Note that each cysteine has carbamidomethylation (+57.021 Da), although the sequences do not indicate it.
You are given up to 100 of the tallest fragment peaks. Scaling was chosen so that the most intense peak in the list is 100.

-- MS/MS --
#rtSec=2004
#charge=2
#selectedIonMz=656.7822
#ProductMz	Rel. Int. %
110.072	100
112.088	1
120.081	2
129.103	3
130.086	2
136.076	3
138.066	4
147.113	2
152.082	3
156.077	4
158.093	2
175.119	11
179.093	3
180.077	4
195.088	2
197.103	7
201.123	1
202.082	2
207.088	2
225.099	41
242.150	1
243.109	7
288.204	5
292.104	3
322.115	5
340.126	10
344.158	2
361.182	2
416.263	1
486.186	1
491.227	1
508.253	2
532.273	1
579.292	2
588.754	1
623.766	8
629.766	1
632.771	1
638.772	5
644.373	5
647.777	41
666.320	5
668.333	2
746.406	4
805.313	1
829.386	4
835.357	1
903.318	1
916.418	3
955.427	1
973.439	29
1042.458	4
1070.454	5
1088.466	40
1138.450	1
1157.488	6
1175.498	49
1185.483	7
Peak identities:
- H immonium, 110.072
- R-NH3 immonium, 112.088
- F immonium, 120.081
- Y immonium, 136.076
- y1-NH3, 158.093
- y1, 175.119
- a2, 197.103
- b2-H2O, 207.088
- b2, 225.099
- b3-H2O, 322.115
- b3, 340.126
- y3-NH3, 344.158
- y3, 361.182
- y4-NH3, 491.227
- y4, 508.253
- y5, 579.292
- precursor-H2O^2+, 647.777
- y6, 666.320
- b8, 805.313
- y7, 829.386
- y8, 916.418
- y9-H2O, 955.427
- y9, 973.439
- y10-H2O, 1070.454
- y10, 1088.466
- b11, 1138.450
- y11-H2O, 1157.488
- y11, 1175.498
ID: HSN(+0.98)GSYSAFGER
Confidence: 99%
Formula: C55H77N17O21
Precursor mass error: +1.4 ppm
Intensity explained: 81%
Order not shown by the fragments: G10-E11

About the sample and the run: Taxon: Homo sapiens. Experimental condition: material: saliva; clinical group: healthy; fraction: 6. For digestion, trypsin was used. Ion dissociation was performed by HCD.